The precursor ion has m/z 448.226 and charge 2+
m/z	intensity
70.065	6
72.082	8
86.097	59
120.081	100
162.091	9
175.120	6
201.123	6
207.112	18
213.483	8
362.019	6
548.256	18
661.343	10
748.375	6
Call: FSLGMGQR - 99%
PTMs: none
Monoisotopic mass: 894.4382 Da
Share of listed intensity explained: 86%
Cleavages seen: 4 of 7
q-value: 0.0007
Identified fragments: 86.097 = immonium L/I, 120.081 = immonium F, 175.120 = y1, 201.123 = int. SL, 207.112 = a2, 548.256 = y5, 661.343 = y6, 748.375 = y7

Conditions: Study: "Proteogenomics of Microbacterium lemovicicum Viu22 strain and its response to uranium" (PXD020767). The specimen is from Microbacterium sp. LEw-1055. Sample details: strain: Viu22. Proteolysis was carried out with trypsin. The data come from Q Exactive HF.